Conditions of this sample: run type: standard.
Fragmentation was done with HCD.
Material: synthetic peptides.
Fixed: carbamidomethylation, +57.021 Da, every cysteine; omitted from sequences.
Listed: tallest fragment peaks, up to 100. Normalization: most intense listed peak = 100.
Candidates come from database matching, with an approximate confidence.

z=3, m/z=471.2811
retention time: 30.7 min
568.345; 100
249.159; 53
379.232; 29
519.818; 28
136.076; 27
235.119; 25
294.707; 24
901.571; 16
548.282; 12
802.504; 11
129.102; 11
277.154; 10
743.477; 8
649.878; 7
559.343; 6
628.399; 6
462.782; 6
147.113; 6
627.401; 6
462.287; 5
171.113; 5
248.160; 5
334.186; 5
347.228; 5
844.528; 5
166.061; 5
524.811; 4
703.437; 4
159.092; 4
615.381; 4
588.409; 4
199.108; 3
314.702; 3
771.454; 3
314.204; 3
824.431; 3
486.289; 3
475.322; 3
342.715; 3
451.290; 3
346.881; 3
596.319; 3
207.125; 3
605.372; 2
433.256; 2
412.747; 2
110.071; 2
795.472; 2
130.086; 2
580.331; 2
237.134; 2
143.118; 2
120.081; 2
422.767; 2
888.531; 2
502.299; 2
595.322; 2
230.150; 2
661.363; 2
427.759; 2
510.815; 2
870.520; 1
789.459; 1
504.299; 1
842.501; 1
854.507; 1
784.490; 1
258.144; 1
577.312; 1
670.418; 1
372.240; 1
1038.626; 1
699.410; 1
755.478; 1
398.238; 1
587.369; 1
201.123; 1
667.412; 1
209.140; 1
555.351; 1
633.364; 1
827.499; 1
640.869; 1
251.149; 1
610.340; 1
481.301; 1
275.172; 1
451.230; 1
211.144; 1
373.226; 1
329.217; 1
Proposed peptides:
1) LYPHVVDLKVTK - 99%
Mods: none | Molecular formula: C67H110N16O17 | Theoretical neutral mass: 1410.8235 Da | Precursor mass error: -1.4 ppm | Matched intensity: 77% | Backbone bonds with an ion: 11 of 11 | Measured neutral mass: 1410.821 Da | Residues the ladder does not order: none
Peak annotations: y1 at 147.113, y2 at 248.160, y3 at 347.228, y4 at 475.322, y5 at 588.409, y5++ at 294.707, y6 at 703.437, y7 at 802.504, y8 at 901.571, y8++ at 451.290, y9 at 1038.626, y9++ at 519.818, y9+++ at 346.881, y10++ at 568.345, y10+++ at 379.232, y11++ at 649.878, b2 at 277.154, b5 at 610.340, b7 at 824.431, b11++ at 633.364, y1-H2O at 129.102, y1-NH3 at 130.086, y2-H2O at 230.150, y3-H2O at 329.217, y7-H2O at 784.490, y9-H2O++ at 510.815, y10-H2O++ at 559.343, y11-H2O++ at 640.869, a2 at 249.159, internal VT at 201.123, internal PH-CO at 207.125, internal HV-CO at 209.140, internal PH at 235.119, internal HV at 237.134, internal PHV at 334.186, internal PHVV at 433.256, internal HVVD at 451.230, internal PHVVD at 548.282, internal PHVVDL at 661.363, immonium H at 110.071, immonium Y at 136.076